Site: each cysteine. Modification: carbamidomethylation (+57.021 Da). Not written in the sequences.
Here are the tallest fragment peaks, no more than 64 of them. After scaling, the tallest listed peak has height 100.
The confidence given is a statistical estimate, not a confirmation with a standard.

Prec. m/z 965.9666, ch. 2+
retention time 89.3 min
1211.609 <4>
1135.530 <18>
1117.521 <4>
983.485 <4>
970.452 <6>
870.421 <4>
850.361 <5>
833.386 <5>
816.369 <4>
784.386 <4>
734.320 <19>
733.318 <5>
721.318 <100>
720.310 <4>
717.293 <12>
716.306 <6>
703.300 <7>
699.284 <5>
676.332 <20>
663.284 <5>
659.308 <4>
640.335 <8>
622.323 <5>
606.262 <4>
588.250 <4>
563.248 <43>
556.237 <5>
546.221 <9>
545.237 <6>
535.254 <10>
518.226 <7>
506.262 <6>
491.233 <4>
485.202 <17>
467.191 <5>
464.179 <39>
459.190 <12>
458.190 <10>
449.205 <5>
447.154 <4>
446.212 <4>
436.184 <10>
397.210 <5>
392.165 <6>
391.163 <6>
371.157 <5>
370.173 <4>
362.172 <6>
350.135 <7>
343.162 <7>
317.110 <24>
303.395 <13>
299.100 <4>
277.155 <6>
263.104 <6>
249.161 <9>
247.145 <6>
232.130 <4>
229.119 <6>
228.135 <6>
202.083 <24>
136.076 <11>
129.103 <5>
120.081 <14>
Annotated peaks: 640.34 -> y5+, 870.42 -> y7+ +ET, 983.49 -> y8+ +I, 1211.61 -> y10+ +DL, 277.16 -> b2+ +YL, 720.31 -> b6+, 129.10 -> y1-H2O+, 622.32 -> y5-H2O+, 703.30 -> b6-NH3+, 249.16 -> a2+, 136.08 -> Y immonium
Sequence: YLADEQDLIETDSYKK
Conf.: fairly confident
Formula: C85H131N19O32
Monoisotopic mass: 1929.9208 Da
Precursor mass error: -1.1 ppm
Share of listed intensity explained: 11%
Backbone bonds with an ion: 5 of 15
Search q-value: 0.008
Observed mass: 1929.919 Da
Order not shown by the fragments: Y1-L2, A3-Q6, D7-L8, E10-T11, D12-K16

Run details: The sample under study is from Drosophila melanogaster. Protein digestion was performed with trypsin. Note that fragmentation was by HCD.